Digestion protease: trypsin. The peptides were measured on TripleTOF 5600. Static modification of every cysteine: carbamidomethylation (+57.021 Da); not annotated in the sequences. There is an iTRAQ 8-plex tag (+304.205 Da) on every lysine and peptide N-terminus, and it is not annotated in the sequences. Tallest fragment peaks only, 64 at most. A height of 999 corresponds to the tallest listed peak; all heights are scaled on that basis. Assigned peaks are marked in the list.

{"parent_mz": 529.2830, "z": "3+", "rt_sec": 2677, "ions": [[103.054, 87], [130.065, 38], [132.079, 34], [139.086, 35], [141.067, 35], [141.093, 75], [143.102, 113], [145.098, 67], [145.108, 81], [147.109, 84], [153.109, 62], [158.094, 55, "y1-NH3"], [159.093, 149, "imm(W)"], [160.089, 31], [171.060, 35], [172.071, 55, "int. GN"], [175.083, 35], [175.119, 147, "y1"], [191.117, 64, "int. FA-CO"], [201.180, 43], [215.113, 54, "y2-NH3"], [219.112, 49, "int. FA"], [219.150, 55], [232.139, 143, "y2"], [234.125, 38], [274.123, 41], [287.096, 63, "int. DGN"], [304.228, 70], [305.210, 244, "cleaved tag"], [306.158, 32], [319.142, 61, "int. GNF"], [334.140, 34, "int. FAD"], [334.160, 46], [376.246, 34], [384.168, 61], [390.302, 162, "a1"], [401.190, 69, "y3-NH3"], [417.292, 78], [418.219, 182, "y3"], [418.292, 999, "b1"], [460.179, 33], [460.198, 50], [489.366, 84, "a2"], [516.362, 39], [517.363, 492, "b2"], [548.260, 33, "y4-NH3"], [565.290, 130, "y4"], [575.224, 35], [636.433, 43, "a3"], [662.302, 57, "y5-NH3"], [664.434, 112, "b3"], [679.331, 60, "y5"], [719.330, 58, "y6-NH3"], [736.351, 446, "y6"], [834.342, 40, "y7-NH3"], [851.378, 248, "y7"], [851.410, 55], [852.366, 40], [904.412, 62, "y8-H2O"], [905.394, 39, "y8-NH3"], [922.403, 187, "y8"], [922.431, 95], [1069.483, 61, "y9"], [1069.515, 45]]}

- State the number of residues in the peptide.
  Length: 11 residues.

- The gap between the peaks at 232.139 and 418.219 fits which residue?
  Between the peaks lies a gap of 186.080, matching tryptophan (W), for which the residue mass is 186.079.

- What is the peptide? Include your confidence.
  IVFADGNFWGR - 99%

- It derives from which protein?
  Ornithine aminotransferase, mitochondrial (Oat, P29758), residues 170 to 180.

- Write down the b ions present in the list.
  b1, b2 and b3.